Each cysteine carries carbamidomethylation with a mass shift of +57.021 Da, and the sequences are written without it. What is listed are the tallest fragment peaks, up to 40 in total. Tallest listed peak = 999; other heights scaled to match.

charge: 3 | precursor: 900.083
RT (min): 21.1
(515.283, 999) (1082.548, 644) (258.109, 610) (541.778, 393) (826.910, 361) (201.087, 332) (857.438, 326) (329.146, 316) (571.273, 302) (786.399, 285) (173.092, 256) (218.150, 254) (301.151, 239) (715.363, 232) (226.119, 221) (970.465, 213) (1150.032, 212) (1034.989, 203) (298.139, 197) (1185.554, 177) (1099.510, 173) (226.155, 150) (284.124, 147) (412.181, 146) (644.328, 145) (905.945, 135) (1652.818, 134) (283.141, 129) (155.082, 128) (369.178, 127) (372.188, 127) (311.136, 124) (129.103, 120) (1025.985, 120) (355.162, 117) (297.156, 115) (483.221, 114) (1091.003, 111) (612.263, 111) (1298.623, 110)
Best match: AEGAATEEEGTPKESEPQAAAEPAEAK
Estimated confidence: 99%
Modified residues: none
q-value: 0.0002
Order taken from the database: A1-E2, G10-T11, P12-E14, S15-E16, P17-Q18, P23-E25, A26-K27
What each peak is:
129.103  y1-H2O+
173.092  a2+
201.087  b2+
218.150  y2+
226.119  int. PQ
226.155  int. PK
258.109  b3+
297.156  int. PQA
298.139  int. AEP
301.151  a4+
311.136  b4-H2O+
329.146  b4+
355.162  int. EPQ
369.178  int. AAEP
483.221  b6-H2O+
515.283  y5+
541.778  y11++
571.273  int. PKESE
612.263  b7-H2O+
644.328  y6+
715.363  y7+
786.399  y8+
826.910  y16++
857.438  y9+
905.945  y18++
970.465  y19++
1025.985  y20-H2O++
1034.989  y20++
1082.548  y11+
1091.003  y21-NH3++
1099.510  y21++
1150.032  y22++
1185.554  y23++
1298.623  y13+
1652.818  y16+

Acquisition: This sample is of Homo sapiens origin. Experimental condition: material: lens fiber cells; extract: urea-insoluble fraction. Enzymatic digestion was performed using trypsin. For these measurements the instrument was Q Exactive and fragmentation was done by HCD.